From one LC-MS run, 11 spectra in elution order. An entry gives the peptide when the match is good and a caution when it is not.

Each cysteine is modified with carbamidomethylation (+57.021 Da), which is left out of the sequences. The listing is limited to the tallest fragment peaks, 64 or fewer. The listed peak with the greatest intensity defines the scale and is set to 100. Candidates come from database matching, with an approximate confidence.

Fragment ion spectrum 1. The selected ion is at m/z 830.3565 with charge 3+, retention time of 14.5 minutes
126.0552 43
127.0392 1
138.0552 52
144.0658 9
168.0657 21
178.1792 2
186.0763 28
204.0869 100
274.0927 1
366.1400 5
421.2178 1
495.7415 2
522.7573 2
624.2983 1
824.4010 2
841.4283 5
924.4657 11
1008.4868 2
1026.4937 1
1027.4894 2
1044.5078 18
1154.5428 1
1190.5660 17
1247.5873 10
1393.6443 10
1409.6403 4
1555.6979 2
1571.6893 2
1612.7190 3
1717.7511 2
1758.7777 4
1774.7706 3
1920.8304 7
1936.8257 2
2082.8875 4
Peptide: none found

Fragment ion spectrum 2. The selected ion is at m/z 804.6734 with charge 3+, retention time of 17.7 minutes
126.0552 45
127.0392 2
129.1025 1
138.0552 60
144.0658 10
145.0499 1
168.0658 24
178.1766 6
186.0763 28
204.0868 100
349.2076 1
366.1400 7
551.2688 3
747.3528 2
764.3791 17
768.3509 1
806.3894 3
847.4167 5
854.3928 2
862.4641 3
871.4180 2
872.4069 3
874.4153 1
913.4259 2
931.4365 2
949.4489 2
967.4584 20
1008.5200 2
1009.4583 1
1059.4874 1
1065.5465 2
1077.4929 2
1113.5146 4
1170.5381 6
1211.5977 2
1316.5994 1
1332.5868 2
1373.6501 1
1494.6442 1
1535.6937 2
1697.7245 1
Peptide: N[Glycan:HexNAc5Hex3Fuc1]VSDTTK
Estimated probability: 0.90
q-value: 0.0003
Ion assignments: y1-H2O 129.1025, ox HexNAc fragment 138.0552, ox HexNAc fragment 144.0658, ox HexNAc-2H2O 168.0658, ox HexNAc-H2O 186.0763, ox HexNAc 204.0868, y3 349.2076, ox HexHexNAc 366.1400, y5 551.2688, Y0 764.3791, Y1 967.4584, Y1+Fuc 1113.5146, Y2 1170.5381, Y2+Fuc 1316.5994, Y3 1332.5868, Y4 1494.6442

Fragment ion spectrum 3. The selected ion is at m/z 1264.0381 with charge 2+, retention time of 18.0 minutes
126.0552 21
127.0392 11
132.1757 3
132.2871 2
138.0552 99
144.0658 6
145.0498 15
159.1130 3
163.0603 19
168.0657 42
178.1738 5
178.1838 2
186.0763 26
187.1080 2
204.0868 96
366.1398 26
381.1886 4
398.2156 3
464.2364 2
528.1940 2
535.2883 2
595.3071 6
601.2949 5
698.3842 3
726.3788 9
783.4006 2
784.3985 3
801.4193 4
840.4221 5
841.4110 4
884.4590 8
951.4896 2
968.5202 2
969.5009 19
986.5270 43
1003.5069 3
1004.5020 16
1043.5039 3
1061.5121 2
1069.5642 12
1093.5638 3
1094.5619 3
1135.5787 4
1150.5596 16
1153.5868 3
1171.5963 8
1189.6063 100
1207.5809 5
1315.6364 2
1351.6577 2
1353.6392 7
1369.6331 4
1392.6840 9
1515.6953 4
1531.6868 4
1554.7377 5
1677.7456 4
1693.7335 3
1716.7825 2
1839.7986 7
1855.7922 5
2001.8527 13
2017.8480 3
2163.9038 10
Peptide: SVTTSLHN[Glycan:HexNAc2Hex7]K
Estimated probability: 0.90
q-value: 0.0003
Ion assignments: ox HexNAc fragment 138.0552, ox HexNAc fragment 144.0658, a2 159.1130, ox HexNAc-2H2O 168.0657, ox HexNAc-H2O 186.0763, b2 187.1080, ox HexNAc 204.0868, ox HexHexNAc 366.1398, y3-NH3 381.1886, y3 398.2156, ox Hex2HexNAc 528.1940, Y1(2+) 595.3071, a7 698.3842, b7 726.3788, y7-NH3 783.4006, b8 840.4221, Y0 986.5270, Y1 1189.6063, Y2 1392.6840, Y3 1554.7377, Y4 1716.7825

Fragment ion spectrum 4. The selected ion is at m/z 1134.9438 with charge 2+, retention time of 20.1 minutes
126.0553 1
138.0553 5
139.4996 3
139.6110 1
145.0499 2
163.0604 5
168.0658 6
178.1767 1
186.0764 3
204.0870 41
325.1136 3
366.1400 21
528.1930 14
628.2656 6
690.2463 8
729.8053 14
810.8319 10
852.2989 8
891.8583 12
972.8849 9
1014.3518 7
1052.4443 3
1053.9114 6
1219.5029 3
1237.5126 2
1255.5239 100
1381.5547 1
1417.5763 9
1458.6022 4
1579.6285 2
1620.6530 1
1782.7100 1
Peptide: no peptide assigned

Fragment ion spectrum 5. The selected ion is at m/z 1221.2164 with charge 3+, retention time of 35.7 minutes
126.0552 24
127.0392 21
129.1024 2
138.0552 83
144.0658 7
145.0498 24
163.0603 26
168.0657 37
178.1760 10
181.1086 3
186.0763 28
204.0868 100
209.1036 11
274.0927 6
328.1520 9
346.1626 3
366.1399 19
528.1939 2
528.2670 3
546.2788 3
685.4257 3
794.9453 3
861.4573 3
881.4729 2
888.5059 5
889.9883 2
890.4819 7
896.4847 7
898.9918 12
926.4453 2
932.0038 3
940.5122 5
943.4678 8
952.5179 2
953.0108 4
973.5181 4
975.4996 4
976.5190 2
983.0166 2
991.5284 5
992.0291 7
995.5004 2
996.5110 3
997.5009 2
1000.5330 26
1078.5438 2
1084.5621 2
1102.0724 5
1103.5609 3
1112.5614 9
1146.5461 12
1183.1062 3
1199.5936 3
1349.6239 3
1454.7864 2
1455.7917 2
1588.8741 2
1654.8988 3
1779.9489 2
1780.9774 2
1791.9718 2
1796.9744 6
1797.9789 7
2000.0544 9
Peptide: HAHSITTLNHPLNLTK carrying about 1865 Da of N-glycan of unsettled composition
Estimated probability: 0.90
Ion assignments: y1-H2O 129.1024, ox HexNAc fragment 138.0552, ox HexNAc fragment 144.0658, ox HexNAc-2H2O 168.0657, a2 181.1086, ox HexNAc-H2O 186.0763, ox HexNAc 204.0868, b2 209.1036, b3-H2O 328.1520, b3 346.1626, ox HexHexNAc 366.1399, ox Hex2HexNAc 528.1939, b5-H2O 528.2670, b5 546.2788, y6 685.4257, y14(2+) 794.9453, b8 861.4573, Y0(2+) 898.9918, b9 975.4996, Y1(2+) 1000.5330, a10 1084.5621, Y2(2+) 1102.0724, b10 1112.5614, Y3(2+) 1183.1062, y14 1588.8741, Y0 1796.9744, Y0 iso1 1797.9789, Y1 2000.0544

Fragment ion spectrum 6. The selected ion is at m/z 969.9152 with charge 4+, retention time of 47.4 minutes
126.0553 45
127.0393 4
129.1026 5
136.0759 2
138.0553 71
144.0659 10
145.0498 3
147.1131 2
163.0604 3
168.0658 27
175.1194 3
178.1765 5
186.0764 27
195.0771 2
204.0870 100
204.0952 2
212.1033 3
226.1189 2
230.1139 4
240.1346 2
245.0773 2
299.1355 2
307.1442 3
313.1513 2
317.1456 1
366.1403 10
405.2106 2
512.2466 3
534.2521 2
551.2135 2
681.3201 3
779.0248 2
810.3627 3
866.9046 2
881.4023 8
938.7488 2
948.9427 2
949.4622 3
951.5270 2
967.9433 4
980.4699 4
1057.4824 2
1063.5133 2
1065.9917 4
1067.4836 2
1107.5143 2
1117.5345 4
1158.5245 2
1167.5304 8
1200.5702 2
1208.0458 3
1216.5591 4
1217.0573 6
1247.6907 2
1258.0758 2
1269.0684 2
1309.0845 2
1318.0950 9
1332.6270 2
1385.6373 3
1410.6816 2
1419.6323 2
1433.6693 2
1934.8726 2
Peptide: SDVPNTSPNSTSQHVAEFETER with an N-glycan of about 1445 Da, composition not settled
Estimated probability: 0.90
Ion assignments: ox HexNAc fragment 138.0553, ox HexNAc fragment 144.0659, ox HexNAc-2H2O 168.0658, y1 175.1194, ox HexNAc-H2O 186.0764, ox HexNAc 204.0870, int(PN) 212.1033, int(SPN) 299.1355, int(PNT) 313.1513, int(TSQ) 317.1456, ox HexHexNAc 366.1403, y3 405.2106, y4 534.2521, y5 681.3201, y6 810.3627, y7 881.4023, y8 980.4699, y19-NH3(2+) 1057.4824, y19(2+) 1065.9917, y9 1117.5345, Y0(2+) 1216.5591, Y0(2+) iso1 1217.0573, Y1(2+) 1318.0950, y11 1332.6270, Y2(2+) 1419.6323, y12 1433.6693

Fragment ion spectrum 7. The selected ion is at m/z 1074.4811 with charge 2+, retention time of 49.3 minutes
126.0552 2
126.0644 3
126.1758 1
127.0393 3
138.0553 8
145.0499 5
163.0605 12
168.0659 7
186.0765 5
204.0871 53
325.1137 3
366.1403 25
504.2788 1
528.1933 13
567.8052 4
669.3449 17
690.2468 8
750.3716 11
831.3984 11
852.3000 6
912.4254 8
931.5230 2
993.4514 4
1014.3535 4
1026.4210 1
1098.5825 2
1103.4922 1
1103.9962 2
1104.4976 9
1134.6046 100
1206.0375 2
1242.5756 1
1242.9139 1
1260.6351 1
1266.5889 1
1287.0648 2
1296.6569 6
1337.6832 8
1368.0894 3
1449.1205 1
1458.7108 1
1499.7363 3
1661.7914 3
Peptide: no confident match

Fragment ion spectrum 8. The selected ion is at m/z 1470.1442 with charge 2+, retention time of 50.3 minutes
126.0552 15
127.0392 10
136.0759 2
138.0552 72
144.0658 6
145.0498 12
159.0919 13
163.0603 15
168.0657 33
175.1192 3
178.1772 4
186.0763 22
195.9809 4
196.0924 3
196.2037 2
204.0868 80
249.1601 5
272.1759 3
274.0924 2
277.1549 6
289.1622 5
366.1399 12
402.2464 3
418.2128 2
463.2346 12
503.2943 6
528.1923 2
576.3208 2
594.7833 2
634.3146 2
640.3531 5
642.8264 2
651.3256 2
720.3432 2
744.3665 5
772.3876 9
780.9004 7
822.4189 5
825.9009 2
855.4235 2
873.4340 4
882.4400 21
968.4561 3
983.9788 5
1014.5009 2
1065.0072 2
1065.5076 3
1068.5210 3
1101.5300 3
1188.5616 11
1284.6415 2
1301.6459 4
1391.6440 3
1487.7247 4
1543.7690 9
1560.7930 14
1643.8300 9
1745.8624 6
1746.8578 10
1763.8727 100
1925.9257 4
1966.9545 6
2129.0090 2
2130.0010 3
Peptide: LYWISSGN[Glycan:HexNAc2Hex6]HTINR
Estimated probability: 0.90
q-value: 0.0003
Ion assignments: Y immonium 136.0759, ox HexNAc fragment 138.0552, ox HexNAc fragment 144.0658, W immonium 159.0919, ox HexNAc-2H2O 168.0657, y1 175.1192, ox HexNAc-H2O 186.0763, ox HexNAc 204.0868, a2 249.1601, b2 277.1549, y2 289.1622, ox HexHexNAc 366.1399, y3 402.2464, b3 463.2346, y4 503.2943, ox Hex2HexNAc 528.1923, b4 576.3208, y11-NH3(2+) 634.3146, y5 640.3531, y11(2+) 642.8264, Y0(2+) 780.9004, Y1(2+) 882.4400, y9-NH3 968.4561, Y2(2+) 983.9788, Y3(2+) 1065.0072, Y3(2+) iso1 1065.5076, y11 1284.6415, Y0 1560.7930, Y1 1763.8727, Y2 1966.9545, Y3 2129.0090, Y3 iso1 2130.0010

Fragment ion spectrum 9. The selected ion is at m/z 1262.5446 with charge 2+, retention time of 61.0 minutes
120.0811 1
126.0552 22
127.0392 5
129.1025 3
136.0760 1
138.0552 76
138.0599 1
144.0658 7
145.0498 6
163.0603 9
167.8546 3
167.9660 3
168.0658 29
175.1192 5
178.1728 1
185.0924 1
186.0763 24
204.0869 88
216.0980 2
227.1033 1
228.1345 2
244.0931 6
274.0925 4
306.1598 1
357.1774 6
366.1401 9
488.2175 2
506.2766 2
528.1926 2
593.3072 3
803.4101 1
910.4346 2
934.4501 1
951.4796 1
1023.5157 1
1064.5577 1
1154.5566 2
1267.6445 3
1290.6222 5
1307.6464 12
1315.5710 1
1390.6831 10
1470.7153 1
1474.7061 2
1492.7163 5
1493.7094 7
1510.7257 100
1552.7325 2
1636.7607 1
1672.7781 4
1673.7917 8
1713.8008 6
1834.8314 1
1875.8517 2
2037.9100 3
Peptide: NELMLN[Glycan:HexNAc2Hex5]SSLMR
Estimated probability: 0.90
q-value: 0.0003
Ion assignments: ox HexNAc fragment 138.0552, ox HexNAc fragment 144.0658, ox HexNAc-2H2O 168.0658, y1 175.1192, ox HexNAc-H2O 186.0763, ox HexNAc 204.0869, a2 216.0980, int(LN) 228.1345, b2 244.0931, y2 306.1598, b3 357.1774, ox HexHexNAc 366.1401, b4 488.2175, y4 506.2766, ox Hex2HexNAc 528.1926, y5 593.3072, y7-NH3 803.4101, y8-NH3 934.4501, y8 951.4796, y9 1064.5577, Y0 1307.6464, Y1 1510.7257, Y2 1713.8008, Y3 1875.8517, Y4 2037.9100

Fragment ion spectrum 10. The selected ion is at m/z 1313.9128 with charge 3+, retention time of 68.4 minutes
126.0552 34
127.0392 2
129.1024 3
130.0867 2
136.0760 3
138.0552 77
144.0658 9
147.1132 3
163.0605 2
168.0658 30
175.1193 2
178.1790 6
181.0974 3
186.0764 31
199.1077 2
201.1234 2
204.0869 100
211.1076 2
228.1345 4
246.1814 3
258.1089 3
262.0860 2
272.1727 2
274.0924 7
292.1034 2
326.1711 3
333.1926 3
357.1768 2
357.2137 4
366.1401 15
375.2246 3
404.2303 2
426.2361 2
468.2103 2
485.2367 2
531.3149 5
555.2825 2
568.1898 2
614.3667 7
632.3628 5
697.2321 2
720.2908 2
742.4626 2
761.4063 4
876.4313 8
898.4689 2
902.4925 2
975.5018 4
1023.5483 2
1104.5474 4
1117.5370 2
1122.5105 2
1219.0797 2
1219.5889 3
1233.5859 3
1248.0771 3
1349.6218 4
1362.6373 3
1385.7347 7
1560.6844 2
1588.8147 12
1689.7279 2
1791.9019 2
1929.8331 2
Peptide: TCPLDEFQCNNTLCKPLAWK plus an N-glycan near 1445 Da; its composition is open
Estimated probability: 0.90
Ion assignments: y1-H2O 129.1024, y1-NH3 130.0867, ox HexNAc fragment 138.0552, ox HexNAc fragment 144.0658, y1 147.1132, ox HexNAc-2H2O 168.0658, ox HexNAc-H2O 186.0764, ox HexNAc 204.0869, b2 262.0860, int(PLD) 326.1711, y2 333.1926, ox HexHexNAc 366.1401, y3 404.2303, y5 614.3667, y6 742.4626, y7 902.4925, y18(2+) 1117.5370, Y0(2+) 1248.0771, Y1(2+) 1349.6218

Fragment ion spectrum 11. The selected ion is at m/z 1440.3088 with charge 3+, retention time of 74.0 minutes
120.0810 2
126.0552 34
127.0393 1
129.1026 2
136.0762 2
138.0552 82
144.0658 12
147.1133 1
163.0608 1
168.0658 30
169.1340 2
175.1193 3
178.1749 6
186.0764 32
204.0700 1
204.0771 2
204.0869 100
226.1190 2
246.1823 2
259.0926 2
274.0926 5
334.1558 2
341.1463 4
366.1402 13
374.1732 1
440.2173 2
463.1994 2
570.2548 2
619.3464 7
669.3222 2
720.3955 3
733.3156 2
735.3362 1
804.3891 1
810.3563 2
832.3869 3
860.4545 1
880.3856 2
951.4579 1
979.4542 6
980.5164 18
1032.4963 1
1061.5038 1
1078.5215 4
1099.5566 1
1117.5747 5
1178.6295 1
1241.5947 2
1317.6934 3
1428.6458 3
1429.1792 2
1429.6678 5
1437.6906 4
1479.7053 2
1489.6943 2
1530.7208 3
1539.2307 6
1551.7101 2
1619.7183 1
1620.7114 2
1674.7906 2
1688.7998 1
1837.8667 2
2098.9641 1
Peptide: VPGADTQYFVYSNDSIHPYTPFEVK, glycosylated (about 1445 Da of glycan, composition uncertain)
Estimated probability: 0.90
Ion assignments: F immonium 120.0810, y1-H2O 129.1026, Y immonium 136.0762, ox HexNAc fragment 138.0552, ox HexNAc fragment 144.0658, y1 147.1133, ox HexNAc-2H2O 168.0658, a2 169.1340, ox HexNAc-H2O 186.0764, ox HexNAc 204.0869, int(PGA) 226.1190, y2 246.1823, int(PGAD) 341.1463, ox HexHexNAc 366.1402, int(PFE) 374.1732, b5 440.2173, int(PGADTQ) 570.2548, y5 619.3464, b7 669.3222, y6 720.3955, int(PYTPFE) 735.3362, a8 804.3891, b8 832.3869, a9 951.4579, b9 979.4542, y8 980.5164, b10-NH3 1061.5038, b10 1078.5215, y9-H2O 1099.5566, y9 1117.5747, b11 1241.5947, y11 1317.6934, Y0(2+) 1437.6906, Y1(2+) 1539.2307

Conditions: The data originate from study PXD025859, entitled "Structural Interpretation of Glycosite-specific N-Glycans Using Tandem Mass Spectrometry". Conditions of this sample: organism: Mus musculus; material: brain; treatment: untreated; extract: MAX glycopeptide enrichment. enzyme=trypsin. Acquisition: HCD on Orbitrap Fusion Lumos.